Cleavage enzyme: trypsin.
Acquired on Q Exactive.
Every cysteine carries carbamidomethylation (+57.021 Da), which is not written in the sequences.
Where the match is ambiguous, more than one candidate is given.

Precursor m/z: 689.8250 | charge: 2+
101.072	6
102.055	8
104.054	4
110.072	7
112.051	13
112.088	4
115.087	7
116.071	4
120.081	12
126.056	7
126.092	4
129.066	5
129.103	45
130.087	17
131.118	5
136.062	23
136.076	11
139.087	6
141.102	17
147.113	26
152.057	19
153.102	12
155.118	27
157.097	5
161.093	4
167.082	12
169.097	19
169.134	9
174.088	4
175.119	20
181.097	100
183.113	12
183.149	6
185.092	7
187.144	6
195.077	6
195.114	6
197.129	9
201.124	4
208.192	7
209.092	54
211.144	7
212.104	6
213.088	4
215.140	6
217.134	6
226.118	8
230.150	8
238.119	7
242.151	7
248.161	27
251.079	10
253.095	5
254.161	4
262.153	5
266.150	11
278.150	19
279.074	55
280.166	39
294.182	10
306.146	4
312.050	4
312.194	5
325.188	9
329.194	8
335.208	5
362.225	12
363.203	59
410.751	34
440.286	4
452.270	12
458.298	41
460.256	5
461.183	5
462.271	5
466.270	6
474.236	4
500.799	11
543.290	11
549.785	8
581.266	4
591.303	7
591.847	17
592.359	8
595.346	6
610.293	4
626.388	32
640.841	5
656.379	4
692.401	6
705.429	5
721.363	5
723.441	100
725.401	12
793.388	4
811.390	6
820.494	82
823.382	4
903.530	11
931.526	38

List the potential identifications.
S(ph)LPT(ph)PPPAPLTK (confident, 99%)

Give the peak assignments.
129.103 [y1-H2O]; 130.087 [y1-NH3]; 147.113 [y1]; 183.113 [b2-H3PO4]; 230.150 [y2-H2O]; 248.161 [y2]; 253.095 [a2]; 266.150 [internal-PPA]; 280.166 [b3-H3PO4]; 294.182 [internal-PLT-H2O]; 312.194 [internal-PLT]; 362.225 [y7++]; 363.203 [internal-PPPA]; 410.751 [y8++]; 440.286 [y4-H2O]; 452.270 [y9-H3PO4++]; 458.298 [y4]; 460.256 [internal-PPPAP]; 461.183 [b4-H3PO4]; 500.799 [y10-H3PO4++]; 549.785 [y10++]; 626.388 [y6]; 640.841 [precursor-H3PO4++]; 705.429 [y7-H2O]; 723.441 [y7]; 820.494 [y8]; 823.382 [b8-H3PO4]; 903.530 [y9-H3PO4]

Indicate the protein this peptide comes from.
GTP binding protein (bud4, U9W4W6), residues 377 to 388.

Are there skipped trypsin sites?
There are none.

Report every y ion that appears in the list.
y1, y2, y4, y6, y7, y8 and y10.

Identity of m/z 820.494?
The peak at m/z 820.494 comes from y8, that is, the last 8 residues (PPPAPLTK), charge 1+.